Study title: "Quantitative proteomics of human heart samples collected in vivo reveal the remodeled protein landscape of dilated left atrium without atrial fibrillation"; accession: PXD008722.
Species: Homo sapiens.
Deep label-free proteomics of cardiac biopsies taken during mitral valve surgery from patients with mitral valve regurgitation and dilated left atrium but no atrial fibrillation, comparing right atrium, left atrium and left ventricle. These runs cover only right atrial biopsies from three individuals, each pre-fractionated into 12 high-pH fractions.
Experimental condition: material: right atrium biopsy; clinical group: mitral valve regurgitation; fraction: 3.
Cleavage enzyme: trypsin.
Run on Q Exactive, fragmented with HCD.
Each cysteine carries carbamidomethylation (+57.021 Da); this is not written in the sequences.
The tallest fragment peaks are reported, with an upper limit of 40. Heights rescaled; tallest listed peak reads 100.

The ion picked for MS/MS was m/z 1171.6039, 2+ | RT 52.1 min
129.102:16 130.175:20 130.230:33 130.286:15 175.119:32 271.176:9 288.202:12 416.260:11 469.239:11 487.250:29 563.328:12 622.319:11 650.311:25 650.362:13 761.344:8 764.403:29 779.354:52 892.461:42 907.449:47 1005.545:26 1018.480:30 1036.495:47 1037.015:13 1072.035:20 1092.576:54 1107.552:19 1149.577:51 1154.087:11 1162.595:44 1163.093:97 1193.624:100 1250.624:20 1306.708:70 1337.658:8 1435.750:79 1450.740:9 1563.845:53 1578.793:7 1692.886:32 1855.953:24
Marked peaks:
175.119,y1
288.202,y2
416.260,y3
563.328,y4
650.362,y5
764.403,y6
892.461,y7
1005.545,y8
1092.576,y9
1193.624,y10
1306.708,y11
1435.750,y12
1563.845,y13
1692.886,y14
1855.953,y15
1072.035,y18^2
1107.552,y19^2
271.176,b3
487.250,b5
650.311,b6
779.354,b7
907.449,b8
1036.495,b9
1149.577,b10
1250.624,b11
1337.658,b12
1450.740,b13
1578.793,b14
469.239,b5-18
761.344,b7-18
1018.480,b9-18
622.319,a6
1162.595,precursor-18^2
1163.093,precursor-17^2
Call: KAASEYEKEITSLQNSFQLR (confident)
Modifications: none | Precursor error: +0.8 ppm | Matched intensity: 91% | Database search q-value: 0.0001 | Species: Homo sapiens | Measured neutral mass: 2341.193 Da | Order not shown by the fragments: S4-E5